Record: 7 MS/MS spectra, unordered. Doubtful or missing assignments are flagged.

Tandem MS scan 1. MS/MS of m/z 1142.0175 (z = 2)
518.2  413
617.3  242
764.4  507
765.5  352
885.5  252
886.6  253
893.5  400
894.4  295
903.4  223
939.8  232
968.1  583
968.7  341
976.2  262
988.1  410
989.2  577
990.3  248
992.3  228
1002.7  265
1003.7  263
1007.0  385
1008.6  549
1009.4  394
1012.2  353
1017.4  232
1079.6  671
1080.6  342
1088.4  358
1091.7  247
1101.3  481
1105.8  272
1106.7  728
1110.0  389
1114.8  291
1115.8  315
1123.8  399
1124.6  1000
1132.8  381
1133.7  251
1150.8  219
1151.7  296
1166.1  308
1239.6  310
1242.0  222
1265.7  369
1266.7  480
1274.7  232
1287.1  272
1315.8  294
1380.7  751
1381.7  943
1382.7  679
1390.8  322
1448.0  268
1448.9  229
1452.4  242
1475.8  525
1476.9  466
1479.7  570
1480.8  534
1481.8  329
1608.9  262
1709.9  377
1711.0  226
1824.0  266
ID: M[Oxidation]IAQNTQVDDAADEFVDEVR isolated at M+1
Confidence: 95%
Not ruled out: none close
Peak assignments: 518.2: y4+, 617.3: y5+, 764.4: y6+, 893.5: y7+, 1008.6: y8+, 1079.6: y9+, 1150.8: y10+, 1265.7: y11+, 1380.7: y12+, 1479.7: y13+, 976.2: y17++, 1274.7: b12+, 1002.7: y18-H2O++, 885.5: b8-NH3+, 1132.8: precursor-H2O++, 894.4: y7+ isotope, 1009.4: y8+ isotope, 1080.6: y9+ isotope, 1480.8: y13+ isotope

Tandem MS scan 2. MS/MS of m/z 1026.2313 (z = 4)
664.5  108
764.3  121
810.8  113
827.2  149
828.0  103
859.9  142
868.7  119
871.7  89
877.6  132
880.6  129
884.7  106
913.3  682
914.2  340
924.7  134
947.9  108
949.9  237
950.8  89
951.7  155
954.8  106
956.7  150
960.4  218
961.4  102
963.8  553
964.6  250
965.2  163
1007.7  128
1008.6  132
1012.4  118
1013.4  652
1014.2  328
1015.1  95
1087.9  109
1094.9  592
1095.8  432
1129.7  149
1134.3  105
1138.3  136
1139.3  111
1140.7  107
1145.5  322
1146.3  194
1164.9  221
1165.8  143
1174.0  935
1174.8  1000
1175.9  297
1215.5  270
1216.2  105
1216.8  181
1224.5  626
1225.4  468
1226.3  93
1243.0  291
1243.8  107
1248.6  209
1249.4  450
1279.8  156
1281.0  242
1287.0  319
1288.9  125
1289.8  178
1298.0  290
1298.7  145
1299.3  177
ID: ELNPDIKDFDASC[Carbamidomethyl]FTGTYVTGDIDEAYLQ[Deamidated]KLEMSGR isolated at M+2
Confidence: 60%
Not ruled out: ELNPDIKDFDASC[Carbamidomethyl]FTGTYVTGDIDEAYLQKLEMSGR isolated at M+3 - 30%
Peak assignments for the first candidate: 1013.4: y18++, 1094.9: y19++, 1145.5: y20++, 1174.0: y21++, 1287.0: y34+++, 877.6: b15++, 956.7: b17++, 1138.3: b20++, 1224.5: y22++ or b22++

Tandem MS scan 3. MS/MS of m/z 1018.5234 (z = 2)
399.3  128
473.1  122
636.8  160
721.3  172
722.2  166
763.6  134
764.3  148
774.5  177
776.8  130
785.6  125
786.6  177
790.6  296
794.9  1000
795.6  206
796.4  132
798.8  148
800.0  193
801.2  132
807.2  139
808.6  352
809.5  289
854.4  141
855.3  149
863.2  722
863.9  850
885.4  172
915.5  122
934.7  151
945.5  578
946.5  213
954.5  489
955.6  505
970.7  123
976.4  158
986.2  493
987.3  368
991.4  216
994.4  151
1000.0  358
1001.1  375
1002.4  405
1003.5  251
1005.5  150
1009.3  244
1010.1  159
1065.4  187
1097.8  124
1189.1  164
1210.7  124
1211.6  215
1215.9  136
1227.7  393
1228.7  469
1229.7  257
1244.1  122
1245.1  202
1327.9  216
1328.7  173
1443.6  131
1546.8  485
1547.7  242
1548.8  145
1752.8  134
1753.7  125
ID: FYPADDVPKPLSHN[Deamidated]AVHK
Confidence: 45%
Not ruled out: FYPADDVPKPLSHNAVHK isolated at M+1 - 5%
Peak assignments for the first candidate: 1228.7: y11+, 1327.9: y12+, 863.9: y16++, 808.6: b7+, 1752.8: b16+, 1210.7: y11-H2O+, 1211.6: y11-NH3+, 1229.7: y11+ isotope, 1328.7: y12+ isotope, 1753.7: b16+ isotope

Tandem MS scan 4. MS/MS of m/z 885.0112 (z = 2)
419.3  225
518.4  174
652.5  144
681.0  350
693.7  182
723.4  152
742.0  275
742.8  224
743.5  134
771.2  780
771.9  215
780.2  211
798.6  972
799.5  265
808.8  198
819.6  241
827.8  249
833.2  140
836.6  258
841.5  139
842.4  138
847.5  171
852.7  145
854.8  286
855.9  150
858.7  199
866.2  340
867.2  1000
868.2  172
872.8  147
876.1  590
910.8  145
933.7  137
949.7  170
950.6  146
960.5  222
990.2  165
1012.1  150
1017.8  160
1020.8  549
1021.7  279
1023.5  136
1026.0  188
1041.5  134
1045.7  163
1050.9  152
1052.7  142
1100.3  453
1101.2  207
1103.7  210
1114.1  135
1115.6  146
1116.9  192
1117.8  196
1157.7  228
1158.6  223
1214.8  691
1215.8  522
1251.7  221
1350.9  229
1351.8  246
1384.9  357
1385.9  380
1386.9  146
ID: NLGVGIGHALLAYAASLK isolated at M+1
Confidence: 99%
Not ruled out: none close
Peak assignments: 652.5: y6+, 723.4: y7+, 836.6: y8+, 949.7: y9+, 1020.8: y10+, 1157.7: y11+, 1214.8: y12+, 1384.9: y14+, 771.2: y16++, 827.8: y17++, 819.6: b9+, 1045.7: b11+, 1350.9: b14+, 1021.7: y10+ isotope, 1215.8: y12+ isotope, 1385.9: y14+ isotope

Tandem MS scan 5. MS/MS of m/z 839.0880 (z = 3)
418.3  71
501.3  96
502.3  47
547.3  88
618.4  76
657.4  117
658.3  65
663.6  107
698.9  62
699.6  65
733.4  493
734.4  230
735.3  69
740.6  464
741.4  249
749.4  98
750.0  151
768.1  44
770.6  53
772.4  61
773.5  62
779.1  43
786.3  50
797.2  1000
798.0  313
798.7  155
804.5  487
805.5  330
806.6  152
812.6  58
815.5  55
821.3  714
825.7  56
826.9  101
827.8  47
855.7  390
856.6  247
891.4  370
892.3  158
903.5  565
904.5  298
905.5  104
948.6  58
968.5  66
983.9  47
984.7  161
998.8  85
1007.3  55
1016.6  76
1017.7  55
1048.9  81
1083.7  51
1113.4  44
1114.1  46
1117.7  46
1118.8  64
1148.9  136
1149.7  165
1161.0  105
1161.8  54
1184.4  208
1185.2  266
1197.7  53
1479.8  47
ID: C[Carbamidomethyl]VAGLGVDPVDLEATLVADAEEAAK isolated at M+2
Confidence: 99%
Not ruled out: none close
Peak assignments: 418.3: y4+, 547.3: y5+, 618.4: y6+, 733.4: y7+, 804.5: y8+, 903.5: y9+, 1016.6: y10+, 1117.7: y11+, 773.5: y15++, 1007.3: y20++, 501.3: b5+, 657.4: b7+, 772.4: b8+, 968.5: b10+, 1083.7: b11+, 663.6: b13++, 698.9: b14++, 749.4: b15++, 855.7: b17++, 891.4: b18++, 948.6: b19++, 1048.9: b21++, 1113.4: b22++, 1148.9: b23++, 1184.4: b24++, 1479.8: b15-H2O+, 740.6: b15-H2O++, 797.2: b16-H2O++, 658.3: b7+ isotope, 734.4: y7+ isotope, 904.5: y9+ isotope, 1017.7: y10+ isotope

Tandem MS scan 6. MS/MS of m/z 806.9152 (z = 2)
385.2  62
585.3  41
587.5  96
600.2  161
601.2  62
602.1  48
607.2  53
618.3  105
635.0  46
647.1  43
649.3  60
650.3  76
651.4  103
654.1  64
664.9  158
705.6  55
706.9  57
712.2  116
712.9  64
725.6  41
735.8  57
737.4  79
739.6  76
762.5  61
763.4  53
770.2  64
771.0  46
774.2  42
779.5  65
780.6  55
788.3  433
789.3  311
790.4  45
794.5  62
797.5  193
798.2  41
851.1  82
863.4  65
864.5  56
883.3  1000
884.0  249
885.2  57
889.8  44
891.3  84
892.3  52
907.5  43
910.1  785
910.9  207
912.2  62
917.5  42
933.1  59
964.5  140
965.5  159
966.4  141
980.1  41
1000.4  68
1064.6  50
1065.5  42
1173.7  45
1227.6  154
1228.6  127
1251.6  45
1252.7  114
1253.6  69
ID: YPVSTVTTIC[Carbamidomethyl]NISR isolated at M+2
Confidence: 55%
Not ruled out: none close
Peak assignments: 649.3: y5+, 762.5: y6+, 863.4: y7+, 964.5: y8+, 1251.6: y11+

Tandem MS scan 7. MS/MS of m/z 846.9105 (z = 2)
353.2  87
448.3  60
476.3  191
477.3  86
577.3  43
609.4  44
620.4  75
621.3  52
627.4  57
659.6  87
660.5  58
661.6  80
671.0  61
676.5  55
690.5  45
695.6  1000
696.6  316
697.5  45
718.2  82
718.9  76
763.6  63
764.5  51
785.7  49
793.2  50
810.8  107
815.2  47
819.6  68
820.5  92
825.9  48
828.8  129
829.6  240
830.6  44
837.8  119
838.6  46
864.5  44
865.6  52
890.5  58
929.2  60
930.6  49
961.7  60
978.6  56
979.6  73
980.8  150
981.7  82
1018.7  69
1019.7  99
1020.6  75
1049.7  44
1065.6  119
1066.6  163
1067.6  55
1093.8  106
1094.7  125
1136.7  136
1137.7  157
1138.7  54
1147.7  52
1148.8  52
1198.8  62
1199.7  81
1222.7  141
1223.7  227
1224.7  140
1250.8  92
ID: EQLVGM[Oxidation]QAELEAAMR isolated at M+1
Confidence: 90%
Not ruled out: none close
Peak assignments: 448.3: y4+, 577.3: y5+, 690.5: y6+, 819.6: y7+, 890.5: y8+, 1018.7: y9+, 1222.7: y11+, 718.2: y13++, 353.2: b3-H2O+

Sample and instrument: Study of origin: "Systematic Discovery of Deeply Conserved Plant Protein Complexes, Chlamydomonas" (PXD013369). The sample derives from Chlamydomonas reinhardtii. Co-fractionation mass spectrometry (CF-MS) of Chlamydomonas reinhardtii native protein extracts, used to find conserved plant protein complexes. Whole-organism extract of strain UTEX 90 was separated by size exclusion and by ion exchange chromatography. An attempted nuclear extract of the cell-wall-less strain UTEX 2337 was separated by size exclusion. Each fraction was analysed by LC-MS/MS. Proteins were digested with trypsin. The fragment scans are low resolution (about ±0.5 m/z).